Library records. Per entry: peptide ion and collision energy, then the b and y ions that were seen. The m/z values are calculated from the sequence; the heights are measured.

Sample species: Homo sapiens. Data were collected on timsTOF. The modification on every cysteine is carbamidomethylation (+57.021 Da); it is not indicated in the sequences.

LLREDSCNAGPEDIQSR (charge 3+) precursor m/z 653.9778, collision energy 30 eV
422.712	100	y7^2+
512.319	40	b4
530.248	78	b9^2+
618.321	44	y5
627.346	76	b5
747.363	46	y6
844.416	43	y7
901.437	29	y8
972.474	43	y9
988.452	22	b8
1059.489	62	b9

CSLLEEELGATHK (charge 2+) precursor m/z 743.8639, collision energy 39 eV
248.070	38	b2
361.154	94	b3
385.219	48	y3
456.257	83	y4
474.238	49	b4
513.278	100	y5
603.281	27	b5
626.362	41	y6
732.323	37	b6
755.405	35	y7
861.366	48	b7
884.447	63	y8
1013.490	36	y9
1126.574	44	y10

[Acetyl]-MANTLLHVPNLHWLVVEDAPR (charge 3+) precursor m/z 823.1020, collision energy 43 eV
343.209	54	y3
686.347	70	y6
785.415	89	y7
822.946	62	y14^2+
823.413	47	b7
841.945	100	b14^2+
891.476	43	y15^2+
941.014	90	b16^2+

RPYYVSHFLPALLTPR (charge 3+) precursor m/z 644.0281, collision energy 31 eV
383.698	8	b6^2+
417.224	20	b3
440.784	29	y8^2+
452.227	87	b7^2+
486.303	12	y4
525.761	31	b8^2+
580.288	22	b4
582.303	70	b9^2+
599.388	23	y5
670.425	20	y6
679.356	13	b5
722.890	26	b12^2+
766.388	24	b6
767.477	100	y7
880.561	18	y8
903.447	19	b7
1027.630	22	y9
1050.516	6	b8
1163.600	12	b9

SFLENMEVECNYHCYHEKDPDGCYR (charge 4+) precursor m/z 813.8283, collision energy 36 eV
235.108	100	b2
348.192	68	b3
477.234	61	b4
555.234	53	y4
591.277	84	b5
767.314	57	y6
800.319	55	y12^2+
851.360	78	b7
868.849	46	y13^2+
882.341	35	y7
1007.402	63	y15^2+
1087.417	49	y16^2+
1151.939	67	y17^2+
1201.473	75	y18^2+
1265.994	75	y19^2+

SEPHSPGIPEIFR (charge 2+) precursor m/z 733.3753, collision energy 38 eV
314.135	74	b3
435.271	70	y3
538.226	42	b5
661.367	38	y5
692.300	72	b7
805.384	46	b8
831.472	69	y7
928.525	100	y8
1015.557	19	y9
1144.563	34	b11
1152.616	30	y10

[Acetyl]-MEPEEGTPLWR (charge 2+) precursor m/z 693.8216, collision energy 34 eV
571.335	54	y4
672.383	83	y5
729.404	15	y6
858.447	68	y7
987.489	7	y8
1084.542	100	y9

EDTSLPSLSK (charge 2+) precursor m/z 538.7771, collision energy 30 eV
234.145	66	y2
346.124	93	b3
434.261	100	y4
531.314	66	y5
644.398	26	y6
731.430	11	y7
832.477	84	y8
947.504	43	y9